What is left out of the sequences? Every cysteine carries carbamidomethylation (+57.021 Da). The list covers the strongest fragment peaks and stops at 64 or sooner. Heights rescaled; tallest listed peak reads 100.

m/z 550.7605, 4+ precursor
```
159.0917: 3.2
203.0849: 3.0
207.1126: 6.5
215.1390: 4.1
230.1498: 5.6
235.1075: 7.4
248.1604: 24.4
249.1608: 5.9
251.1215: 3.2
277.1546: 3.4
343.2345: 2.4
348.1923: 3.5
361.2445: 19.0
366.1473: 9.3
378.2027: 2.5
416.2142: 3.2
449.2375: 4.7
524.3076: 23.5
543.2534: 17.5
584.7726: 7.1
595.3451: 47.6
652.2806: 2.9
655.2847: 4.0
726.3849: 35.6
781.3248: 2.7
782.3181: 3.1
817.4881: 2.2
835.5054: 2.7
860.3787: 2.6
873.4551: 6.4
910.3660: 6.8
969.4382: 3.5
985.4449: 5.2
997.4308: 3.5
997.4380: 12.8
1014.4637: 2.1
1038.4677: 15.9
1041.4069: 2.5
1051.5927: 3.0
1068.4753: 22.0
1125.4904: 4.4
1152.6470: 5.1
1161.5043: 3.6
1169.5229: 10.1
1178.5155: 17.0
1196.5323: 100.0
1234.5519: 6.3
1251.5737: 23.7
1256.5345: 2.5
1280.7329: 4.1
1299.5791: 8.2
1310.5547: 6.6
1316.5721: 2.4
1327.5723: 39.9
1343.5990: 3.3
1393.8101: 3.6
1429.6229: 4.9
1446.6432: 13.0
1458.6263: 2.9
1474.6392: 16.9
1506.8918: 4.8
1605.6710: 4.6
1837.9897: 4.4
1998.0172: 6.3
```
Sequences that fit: {"ASKEEWEHAQMFMAYLTK": 0.99}
Elemental formula: C99H146N24O29S2; Theoretical neutral mass: 2199.0129 Da; Matched intensity: 73%; Cleavages seen: 11 of 17; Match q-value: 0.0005; Order taken from the database: A1-E4, E5-E7, T17-K18
Matched peaks: y2 (248.1604), y3 (361.2445), y4 (524.3076), y5 (595.3451), y6 (726.3849), y7 (873.4551), b4 (416.2142), b7 (860.3787), b8 (997.4380), b9 (1068.4753), b10 (1196.5323), b11 (1327.5723), b12 (1474.6392), b13 (1605.6710), y2-H2O (230.1498), y3-H2O (343.2345), b10-H2O (1178.5155), b11-NH3 (1310.5547), b11-H2O++ (655.2847), a8 (969.4382), a11 (1299.5791), a12 (1446.6432), int(MA) (203.0849), int(AY-CO) (207.1126), int(LT) (215.1390), int(AY) (235.1075), int(YL-CO) (249.1608), int(YL) (277.1546), int(AYL) (348.1923), int(MAY) (366.1473), int(YLT) (378.2027), int(AYLT) (449.2375), W immonium (159.0917)

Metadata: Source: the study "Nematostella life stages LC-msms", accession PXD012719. The material is from Nematostella vectensis. The digestion used trypsin. Recorded on Q Exactive. Peaks come from MaxQuant's processed lists, in which most multiply charged fragments are given as 1+.